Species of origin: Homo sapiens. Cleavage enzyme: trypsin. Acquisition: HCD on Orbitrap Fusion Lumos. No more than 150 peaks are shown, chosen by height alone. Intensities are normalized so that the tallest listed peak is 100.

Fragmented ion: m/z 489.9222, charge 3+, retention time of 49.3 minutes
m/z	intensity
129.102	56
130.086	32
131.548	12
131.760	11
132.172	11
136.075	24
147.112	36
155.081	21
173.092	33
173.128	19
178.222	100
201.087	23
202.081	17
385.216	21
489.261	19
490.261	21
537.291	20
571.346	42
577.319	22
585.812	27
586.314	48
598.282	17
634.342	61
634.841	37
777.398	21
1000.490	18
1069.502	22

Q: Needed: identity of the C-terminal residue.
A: Lysine (K)

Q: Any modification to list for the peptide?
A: Yes. Modification entry: a diglycine remnant of ubiquitin on K7.

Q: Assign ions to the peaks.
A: 634.34 [y10++], 129.10 [y1-H2O], 571.35 [y5], 634.84 [y10++ M+1], 147.11 [y1], 173.09 [a2], 130.09 [y1-NH3], 585.81 [y9++], 201.09 [b2], 537.29 [y8++], 173.13 [y3++], 598.28 [int(EK(gg)PE)]

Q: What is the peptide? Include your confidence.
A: EAPPMEK(gg)PEVVK
Match confidence: 0.99
Not ruled out: none

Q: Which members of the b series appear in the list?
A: b2.

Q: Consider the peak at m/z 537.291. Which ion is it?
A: You are looking at y8++ at m/z 537.291, which corresponds to the last 8 residues (MEKPEVVK), charge 2+.

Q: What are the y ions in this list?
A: y1, y3, y5, y8, y9 and y10.

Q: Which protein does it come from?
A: Small ribosomal subunit protein uS19 (RPS15, P62841), residues 66 to 77.